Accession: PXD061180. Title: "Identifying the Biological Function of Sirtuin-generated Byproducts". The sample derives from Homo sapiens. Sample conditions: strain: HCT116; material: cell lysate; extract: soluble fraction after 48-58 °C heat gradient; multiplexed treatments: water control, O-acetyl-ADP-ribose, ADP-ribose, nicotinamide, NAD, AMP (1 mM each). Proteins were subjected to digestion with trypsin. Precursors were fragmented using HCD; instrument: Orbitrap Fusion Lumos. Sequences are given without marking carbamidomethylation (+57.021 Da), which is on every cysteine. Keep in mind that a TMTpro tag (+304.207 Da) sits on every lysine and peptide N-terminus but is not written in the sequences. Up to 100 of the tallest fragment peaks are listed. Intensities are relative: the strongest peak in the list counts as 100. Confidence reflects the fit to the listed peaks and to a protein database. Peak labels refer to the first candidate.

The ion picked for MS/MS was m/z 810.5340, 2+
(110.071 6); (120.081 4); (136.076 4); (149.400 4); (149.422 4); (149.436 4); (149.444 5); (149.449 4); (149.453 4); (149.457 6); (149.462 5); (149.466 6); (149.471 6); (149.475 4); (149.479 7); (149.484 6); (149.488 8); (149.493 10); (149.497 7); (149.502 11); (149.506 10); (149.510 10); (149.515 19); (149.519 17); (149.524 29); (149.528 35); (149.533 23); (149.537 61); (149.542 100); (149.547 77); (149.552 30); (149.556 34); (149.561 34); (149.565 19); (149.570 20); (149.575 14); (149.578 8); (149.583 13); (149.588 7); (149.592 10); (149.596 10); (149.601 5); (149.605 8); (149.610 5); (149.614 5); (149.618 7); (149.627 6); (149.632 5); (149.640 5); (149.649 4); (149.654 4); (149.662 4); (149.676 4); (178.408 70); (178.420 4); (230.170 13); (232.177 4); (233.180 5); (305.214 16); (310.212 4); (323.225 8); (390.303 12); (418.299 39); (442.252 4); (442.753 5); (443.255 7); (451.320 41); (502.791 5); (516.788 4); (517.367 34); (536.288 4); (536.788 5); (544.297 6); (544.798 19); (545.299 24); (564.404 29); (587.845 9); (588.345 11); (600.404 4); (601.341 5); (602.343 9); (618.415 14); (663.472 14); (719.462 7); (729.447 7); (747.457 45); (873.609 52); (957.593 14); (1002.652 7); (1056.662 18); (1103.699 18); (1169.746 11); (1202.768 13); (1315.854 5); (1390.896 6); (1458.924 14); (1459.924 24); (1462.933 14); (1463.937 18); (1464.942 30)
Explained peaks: intact tag 305.21, int PLV 310.21, a1 390.30, b1 418.30, y1 451.32, b2 517.37, y2 564.40, b3-18 600.40, b3 618.42, y3 663.47, a4 719.46, b4-18 729.45, b4 747.46, y5 873.61, b6 957.59, y6 1002.65, b7 1056.66, y7 1103.70, b8 1169.75, y8 1202.77
Candidate: LVTEPLVLK - 0.99
Mods: only the fixed ones
Intensity explained: 27%
Bonds covered: 7 of 8
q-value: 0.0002
Measured neutral mass: 1619.053 Da